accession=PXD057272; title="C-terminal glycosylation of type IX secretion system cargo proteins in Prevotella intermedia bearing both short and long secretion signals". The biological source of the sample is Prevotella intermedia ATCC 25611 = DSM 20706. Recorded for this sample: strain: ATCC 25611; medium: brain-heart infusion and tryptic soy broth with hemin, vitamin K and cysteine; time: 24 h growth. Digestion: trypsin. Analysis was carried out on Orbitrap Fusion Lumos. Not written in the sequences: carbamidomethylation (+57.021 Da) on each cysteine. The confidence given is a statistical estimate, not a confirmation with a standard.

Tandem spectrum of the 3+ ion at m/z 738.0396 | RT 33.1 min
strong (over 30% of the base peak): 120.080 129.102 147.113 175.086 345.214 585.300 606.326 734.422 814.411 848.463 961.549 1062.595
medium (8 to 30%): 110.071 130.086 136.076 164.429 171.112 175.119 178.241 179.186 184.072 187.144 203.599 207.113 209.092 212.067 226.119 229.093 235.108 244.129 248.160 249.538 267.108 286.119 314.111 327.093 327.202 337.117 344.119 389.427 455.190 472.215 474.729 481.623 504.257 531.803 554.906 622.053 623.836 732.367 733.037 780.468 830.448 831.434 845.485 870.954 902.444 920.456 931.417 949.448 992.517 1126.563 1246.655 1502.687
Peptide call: NNDKISFEW(ox)TINKGGFPTK
ID confidence: highly likely
Modified residues: oxidation on W9 | Formula: C100H150N26O31 | Theoretical neutral mass: 2211.0960 Da | Precursor mass error: +0.4 ppm | Share of listed intensity explained: 68% | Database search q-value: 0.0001 | Precursor neutral mass: 2211.097 Da
Ion assignments: y3 at 345.214; y1-H2O at 129.102; y8 at 848.463; y14^2 at 814.411; y6 at 606.326; y9 at 961.549; y1 at 147.113; y10 at 1062.595; b5 at 585.300; Imm-F at 120.080; y7 at 734.422; y11-H2O^2 at 623.836; b2-NH3 at 212.067; b4-NH3 at 455.190; y11-H2O at 1246.655; y1-NH3 at 130.086; b3 at 344.119; b2 at 229.093; int SF-CO at 207.113; y2 at 248.160; int DK at 244.129; y3-H2O at 327.202; y15^2 at 870.954; prec-NH3^3 at 732.367; y8-NH3 at 831.434; b4 at 472.215; b8^2 at 474.729; y17^2 at 992.517; y10^2 at 531.803; y8-H2O at 830.448; int SF at 235.108; b8-NH3 at 931.417; b3-NH3 at 327.093